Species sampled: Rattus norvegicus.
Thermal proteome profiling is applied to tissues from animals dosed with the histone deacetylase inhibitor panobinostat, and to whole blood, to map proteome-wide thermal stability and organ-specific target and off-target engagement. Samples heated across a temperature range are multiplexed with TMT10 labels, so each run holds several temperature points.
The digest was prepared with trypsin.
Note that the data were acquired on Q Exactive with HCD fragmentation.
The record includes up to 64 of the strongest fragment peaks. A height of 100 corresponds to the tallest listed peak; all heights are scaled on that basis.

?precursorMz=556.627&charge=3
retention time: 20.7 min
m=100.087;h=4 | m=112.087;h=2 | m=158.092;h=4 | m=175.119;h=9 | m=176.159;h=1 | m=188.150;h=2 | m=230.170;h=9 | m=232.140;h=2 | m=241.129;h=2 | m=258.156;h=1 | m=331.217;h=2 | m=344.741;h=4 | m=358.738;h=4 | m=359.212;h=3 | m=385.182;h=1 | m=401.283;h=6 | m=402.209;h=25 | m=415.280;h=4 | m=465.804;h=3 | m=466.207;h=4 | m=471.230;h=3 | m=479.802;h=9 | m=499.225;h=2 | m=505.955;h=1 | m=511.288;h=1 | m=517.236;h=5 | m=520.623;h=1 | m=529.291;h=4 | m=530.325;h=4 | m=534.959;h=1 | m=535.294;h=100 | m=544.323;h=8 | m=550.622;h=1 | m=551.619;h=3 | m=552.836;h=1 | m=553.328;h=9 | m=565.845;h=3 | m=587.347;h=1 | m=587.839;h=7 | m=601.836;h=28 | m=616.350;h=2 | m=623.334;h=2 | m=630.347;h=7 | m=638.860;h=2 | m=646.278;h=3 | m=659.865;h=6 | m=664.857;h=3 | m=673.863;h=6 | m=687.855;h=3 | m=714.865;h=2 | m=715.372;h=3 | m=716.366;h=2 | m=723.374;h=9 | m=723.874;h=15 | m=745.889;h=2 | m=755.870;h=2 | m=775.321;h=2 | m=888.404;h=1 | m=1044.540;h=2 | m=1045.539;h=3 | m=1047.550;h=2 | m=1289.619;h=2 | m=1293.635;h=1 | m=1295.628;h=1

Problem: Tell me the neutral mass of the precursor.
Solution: (m/z − 1.00728) × 3 = 1666.859 Da.

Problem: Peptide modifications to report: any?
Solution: Yes, the peptide bears a TMT 6/10/11-plex tag on the N-terminus, a TMT 6/10/11-plex tag on K2, deamidation on N6 and oxidation on M9.

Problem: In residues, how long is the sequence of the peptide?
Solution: 10 residues in total.

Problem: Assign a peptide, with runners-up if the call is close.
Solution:
1. (+229.16)-EK(+229.16)IEEN(+0.98)GSM(+15.99)R: very high, 99%

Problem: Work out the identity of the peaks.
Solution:
175.12 y1
466.21 y4
359.21 b1
358.74 b2^2+
415.28 b3^2+
479.80 b4^2+
544.32 b5^2+
601.84 b6^2+
630.35 b7^2+
673.86 b8^2+
158.09 y1-NH3
258.16 y2-CH4SO
402.21 y4-CH4SO
517.24 y5-CH4SO
646.28 y6-CH4SO
775.32 y7-CH4SO
888.40 y8-CH4SO
664.86 b8-H2O^2+
331.22 a1
535.29 precursor-CH4SO^3+
550.62 precursor-H2O^3+
112.09 imm(R-NH3)
230.17 intact tag

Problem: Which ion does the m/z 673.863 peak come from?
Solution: The peak at m/z 673.863 is assigned to b8^2+, which represents the first 8 residues (EKIEENGS), charge 2+.

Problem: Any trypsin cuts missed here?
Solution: 1, C-terminal to K2.